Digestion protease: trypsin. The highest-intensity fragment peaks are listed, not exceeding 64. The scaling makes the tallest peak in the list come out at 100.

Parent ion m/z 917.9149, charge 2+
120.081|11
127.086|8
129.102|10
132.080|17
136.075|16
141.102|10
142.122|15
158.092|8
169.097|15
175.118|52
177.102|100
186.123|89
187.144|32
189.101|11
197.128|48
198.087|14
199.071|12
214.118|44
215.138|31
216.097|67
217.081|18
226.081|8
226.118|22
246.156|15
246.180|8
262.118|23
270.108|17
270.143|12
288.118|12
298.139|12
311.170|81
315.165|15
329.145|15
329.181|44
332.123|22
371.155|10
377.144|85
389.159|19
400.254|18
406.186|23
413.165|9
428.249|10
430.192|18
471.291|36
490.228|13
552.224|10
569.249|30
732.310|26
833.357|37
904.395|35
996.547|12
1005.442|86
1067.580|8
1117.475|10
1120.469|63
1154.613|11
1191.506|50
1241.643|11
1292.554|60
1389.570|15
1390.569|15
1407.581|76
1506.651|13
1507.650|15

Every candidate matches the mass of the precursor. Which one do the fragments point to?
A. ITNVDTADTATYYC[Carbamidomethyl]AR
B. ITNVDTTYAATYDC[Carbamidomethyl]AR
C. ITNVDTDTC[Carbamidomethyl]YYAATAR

A, i.e. ITNVDTADTATYYC[Carbamidomethyl]AR.

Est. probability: 0.99
Peak assignments: Imm-Y = 136.075 | y1-NH3+ = 158.092 | y1+ = 175.118 | int(NV-CO) = 186.123 | a2+ = 187.144 | b2-H2O+ = 197.128 | int(TN-H2O) = 198.087 | int(DT-H2O) = 199.071 | int(NV) = 214.118 | b2+ = 215.138 | int(TN) = 216.097 | int(DT) = 217.081 | y2+ = 246.156 | int(DTA-H2O) = 270.108 | int(DTA) = 288.118 | b3-H2O+ = 311.170 | int(TNV) = 315.165 | int(NVD) = 329.145 | b3+ = 329.181 | y3-NH3+ = 389.159 | a4+ = 400.254 | y3+ = 406.186 | b4+ = 428.249 | int(TNVD) = 430.192 | y4-NH3+ = 552.224 | y4+ = 569.249 | y5+ = 732.310 | y6+ = 833.357 | y7+ = 904.395 | y8+ = 1005.442 | y9+ = 1120.469 | y10+ = 1191.506 | y11+ = 1292.554 | y12-H2O+ = 1389.570 | y12-H2O+ 13C = 1390.569 | y12+ = 1407.581 | y13+ = 1506.651 | y13+ 13C = 1507.650